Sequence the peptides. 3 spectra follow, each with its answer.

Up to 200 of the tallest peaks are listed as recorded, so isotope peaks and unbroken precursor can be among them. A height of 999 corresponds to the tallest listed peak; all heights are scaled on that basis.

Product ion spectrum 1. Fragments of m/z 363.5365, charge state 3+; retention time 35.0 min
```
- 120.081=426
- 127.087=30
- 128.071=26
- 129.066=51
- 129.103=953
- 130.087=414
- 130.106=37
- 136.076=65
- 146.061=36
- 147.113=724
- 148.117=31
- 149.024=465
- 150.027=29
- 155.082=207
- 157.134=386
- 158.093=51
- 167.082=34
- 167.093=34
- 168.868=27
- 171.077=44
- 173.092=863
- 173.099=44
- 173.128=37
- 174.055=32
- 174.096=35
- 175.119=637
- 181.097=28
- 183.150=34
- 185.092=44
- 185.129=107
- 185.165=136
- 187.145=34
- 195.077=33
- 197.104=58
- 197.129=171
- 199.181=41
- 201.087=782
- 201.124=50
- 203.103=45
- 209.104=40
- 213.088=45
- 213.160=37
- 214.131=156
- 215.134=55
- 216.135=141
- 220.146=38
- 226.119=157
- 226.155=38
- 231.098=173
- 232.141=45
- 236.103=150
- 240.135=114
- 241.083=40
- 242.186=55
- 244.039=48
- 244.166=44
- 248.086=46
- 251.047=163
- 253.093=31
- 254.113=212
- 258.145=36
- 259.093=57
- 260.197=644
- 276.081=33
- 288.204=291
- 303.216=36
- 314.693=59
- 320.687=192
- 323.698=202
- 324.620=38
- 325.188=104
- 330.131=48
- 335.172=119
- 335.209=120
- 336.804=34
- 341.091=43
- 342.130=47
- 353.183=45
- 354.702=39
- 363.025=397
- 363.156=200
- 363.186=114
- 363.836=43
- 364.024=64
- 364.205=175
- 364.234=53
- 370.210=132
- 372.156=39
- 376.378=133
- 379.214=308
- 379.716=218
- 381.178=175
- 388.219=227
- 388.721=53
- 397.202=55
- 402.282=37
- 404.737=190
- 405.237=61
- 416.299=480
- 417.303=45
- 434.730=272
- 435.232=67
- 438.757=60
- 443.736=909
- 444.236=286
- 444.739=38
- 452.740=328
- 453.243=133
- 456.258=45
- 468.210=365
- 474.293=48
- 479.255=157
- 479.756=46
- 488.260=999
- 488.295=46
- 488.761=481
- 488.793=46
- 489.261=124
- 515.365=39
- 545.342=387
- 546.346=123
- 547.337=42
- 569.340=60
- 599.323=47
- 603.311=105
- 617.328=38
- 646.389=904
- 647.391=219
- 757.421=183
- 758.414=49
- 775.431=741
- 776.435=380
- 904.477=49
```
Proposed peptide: LAEETEKLR
ID confidence: secure
Marked peaks:
y(8)^2+	488.260
y(7)-18^2+	443.736
y(5)	646.389
AE-28 internal	173.092
AE internal	201.087
y(6)	775.431
y(1)	175.119
y(8)^2+ M+1	488.761
y(3)	416.299
y(4)	545.342
a(2)	157.134
y(6) M+1	776.435
y(7)^2+	452.740
y(6)-18^2+	379.214
y(2)	288.204
y(7)-18^2+ M+1	444.236
y(6)^2+	388.219
y(5) M+1	647.391
y(6)-18^2+ M+1	379.716
y(5)^2+	323.698
y(6)-18	757.421
ET internal	231.098
y(8)-18^2+	479.255
y(7)^2+ M+1	453.243
y(8)^2+ M+2	489.261
y(4) M+1	546.346
EK-18 internal	240.135
b(2)	185.129
y(5)-18^2+	314.693
EE internal	259.093
KL internal	242.186
y(6)^2+ M+1	388.721
y(1)-17	158.093
y(7)	904.477
AEE internal	330.131
y(8)-18^2+ M+1	479.756
ET-28 internal	203.103
y(3) M+1	417.303
ET-18 internal	213.088
EE-18 internal	241.083
y(7)-18^2+ M+2	444.739
EK internal	258.145

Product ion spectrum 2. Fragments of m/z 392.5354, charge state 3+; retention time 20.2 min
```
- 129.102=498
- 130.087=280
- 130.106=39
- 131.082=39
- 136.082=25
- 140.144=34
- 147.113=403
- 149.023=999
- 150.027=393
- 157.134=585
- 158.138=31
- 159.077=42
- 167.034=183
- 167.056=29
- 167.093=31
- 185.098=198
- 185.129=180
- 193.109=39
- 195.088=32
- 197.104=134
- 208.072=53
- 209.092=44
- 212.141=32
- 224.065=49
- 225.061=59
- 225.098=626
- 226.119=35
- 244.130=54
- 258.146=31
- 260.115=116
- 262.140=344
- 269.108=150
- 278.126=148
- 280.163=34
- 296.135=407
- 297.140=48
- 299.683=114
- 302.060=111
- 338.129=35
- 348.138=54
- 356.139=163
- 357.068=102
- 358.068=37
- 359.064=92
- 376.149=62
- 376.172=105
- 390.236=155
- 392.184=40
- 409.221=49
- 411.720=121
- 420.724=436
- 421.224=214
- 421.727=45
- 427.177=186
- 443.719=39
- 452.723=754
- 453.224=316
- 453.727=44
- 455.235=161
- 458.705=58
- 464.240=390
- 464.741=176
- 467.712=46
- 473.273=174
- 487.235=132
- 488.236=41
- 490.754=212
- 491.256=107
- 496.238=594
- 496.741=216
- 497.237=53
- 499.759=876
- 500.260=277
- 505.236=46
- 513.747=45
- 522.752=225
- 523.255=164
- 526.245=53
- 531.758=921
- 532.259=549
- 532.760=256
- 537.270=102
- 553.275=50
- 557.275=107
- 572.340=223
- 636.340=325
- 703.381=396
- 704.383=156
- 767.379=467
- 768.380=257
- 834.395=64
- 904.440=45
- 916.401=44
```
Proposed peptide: LASHMVM[Oxidation]KDK
ID confidence: secure
Marked peaks:
y(9)^2+	531.758
y(9)-64^2+	499.759
y(7)^2+	452.723
y(8)^2+	496.238
a(2)	157.134
y(9)^2+ M+1	532.259
y(1)-18	129.102
y(6)	767.379
y(7)-64^2+	420.724
ASH internal	296.135
y(1)	147.113
y(6)-64	703.381
y(8)-64^2+	464.240
y(2)	262.140
y(5)	636.340
y(7)^2+ M+1	453.224
y(1)-17	130.087
y(9)-64^2+ M+1	500.260
y(6) M+1	768.380
y(9)^2+ M+2	532.760
y(9)-18^2+	522.752
y(5)-64	572.340
y(8)^2+ M+1	496.741
y(7)-64^2+ M+1	421.224
ASHM internal	427.177
b(2)	185.129
y(8)-64^2+ M+1	464.741
y(4)-64	473.273
y(9)-18^2+ M+1	523.255
SHM internal	356.139
y(6)-64 M+1	704.383
y(3)	390.236
ASH-18 internal	278.126
y(8)-18^2+	487.235
y(4)	537.270
y(2)-18	244.130
b(4)	409.221
ASH internal M+1	297.140
y(7)	904.440
y(7)-64^2+ M+2	421.727
y(7)^2+ M+2	453.727
y(1)-18 M+1	130.106
y(7)-18^2+	443.719
SHM-18 internal	338.129
a(2) M+1	158.138

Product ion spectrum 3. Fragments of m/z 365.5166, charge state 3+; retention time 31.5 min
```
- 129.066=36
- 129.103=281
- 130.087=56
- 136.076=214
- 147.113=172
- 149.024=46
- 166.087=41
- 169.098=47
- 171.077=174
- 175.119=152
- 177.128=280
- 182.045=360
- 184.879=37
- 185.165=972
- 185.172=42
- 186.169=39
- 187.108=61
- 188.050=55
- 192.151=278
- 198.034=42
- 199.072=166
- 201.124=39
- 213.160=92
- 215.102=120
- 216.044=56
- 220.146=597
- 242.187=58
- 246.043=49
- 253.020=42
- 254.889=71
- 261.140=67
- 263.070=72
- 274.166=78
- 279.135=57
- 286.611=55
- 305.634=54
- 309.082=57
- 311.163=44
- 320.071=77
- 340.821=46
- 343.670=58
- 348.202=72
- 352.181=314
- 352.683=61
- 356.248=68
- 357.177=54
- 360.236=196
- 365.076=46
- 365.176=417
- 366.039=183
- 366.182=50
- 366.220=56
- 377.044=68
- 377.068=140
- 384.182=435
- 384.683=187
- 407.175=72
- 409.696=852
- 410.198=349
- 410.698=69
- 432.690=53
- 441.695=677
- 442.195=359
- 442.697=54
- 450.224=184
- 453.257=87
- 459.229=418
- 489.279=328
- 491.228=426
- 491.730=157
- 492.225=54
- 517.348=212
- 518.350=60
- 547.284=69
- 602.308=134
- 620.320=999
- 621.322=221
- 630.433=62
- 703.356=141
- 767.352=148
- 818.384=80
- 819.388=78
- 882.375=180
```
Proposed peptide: LVDM[Oxidation]MERGK
ID confidence: secure
Marked peaks:
y(5)	620.320
a(2)	185.165
y(7)-64^2+	409.696
y(7)^2+	441.695
y(6)^2+	384.182
y(8)^2+	491.228
y(8)-64^2+	459.229
y(7)^2+ M+1	442.195
y(7)-64^2+ M+1	410.198
y(4)	489.279
y(6)-64^2+	352.181
y(1)-18	129.103
y(5) M+1	621.322
y(3)	360.236
y(6)^2+ M+1	384.683
y(7)	882.375
y(1)	147.113
y(8)^2+ M+1	491.730
y(6)	767.352
y(6)-64	703.356
y(5)-18	602.308
VD internal	215.102
b(2)	213.160
y(7)-64	818.384
y(7)-64 M+1	819.388
DM[Oxidation] internal	263.070
y(7)-64^2+ M+2	410.698
y(6)-64^2+ M+1	352.683
y(2)-17	187.108
y(1)-17	130.087
y(7)^2+ M+2	442.697
y(7)-18^2+	432.690
a(2) M+1	186.169

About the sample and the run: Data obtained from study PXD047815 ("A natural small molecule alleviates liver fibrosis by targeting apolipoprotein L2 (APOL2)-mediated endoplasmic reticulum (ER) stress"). The biological material was derived from Homo sapiens. The study examines the role of APOL2 in liver fibrosis and how a natural small molecule acting on APOL2-mediated ER stress relieves fibrosis. Immunoprecipitation-mass spectrometry with an anti-APOL2 antibody, against an IgG control, was used to find APOL2 interaction partners in TGF-β1-stimulated LX-2 hepatic stellate cells. Experimental condition: strain: LX-2; material: cell lysate; treatment: TGF-β1. Digestion of the proteins employed trypsin. Acquisition: HCD on Q Exactive.